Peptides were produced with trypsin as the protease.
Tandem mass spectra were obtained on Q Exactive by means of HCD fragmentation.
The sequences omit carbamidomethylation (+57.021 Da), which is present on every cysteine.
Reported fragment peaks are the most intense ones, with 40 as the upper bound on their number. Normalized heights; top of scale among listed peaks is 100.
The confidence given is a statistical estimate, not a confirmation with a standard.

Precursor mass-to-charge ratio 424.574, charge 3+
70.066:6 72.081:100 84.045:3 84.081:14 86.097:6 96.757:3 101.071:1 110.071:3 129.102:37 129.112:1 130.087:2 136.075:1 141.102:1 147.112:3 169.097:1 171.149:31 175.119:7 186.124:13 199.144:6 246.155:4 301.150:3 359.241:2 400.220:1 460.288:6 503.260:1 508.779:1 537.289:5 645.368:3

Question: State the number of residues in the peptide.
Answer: A total of 12 residues.

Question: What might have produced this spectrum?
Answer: VVGKDQGQTLAR 99%

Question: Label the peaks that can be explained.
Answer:
ion	m/z
imm(V)	72.08
a2	171.15
imm(K-NH3)	84.08
internal-GK	186.12
y1	175.12
b2	199.14
imm(L/I)	86.10
y4	460.29
y10++	537.29
y2	246.16
imm(Q-NH3)	84.05
internal-GKD	301.15
y6	645.37
y3	359.24
y9++	508.78
imm(R)	129.11
internal-VGKD	400.22
imm(Q)	101.07

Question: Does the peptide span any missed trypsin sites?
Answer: The peptide has 1, after K4.

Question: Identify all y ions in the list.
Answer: y1, y2, y3, y4, y6, y9 and y10.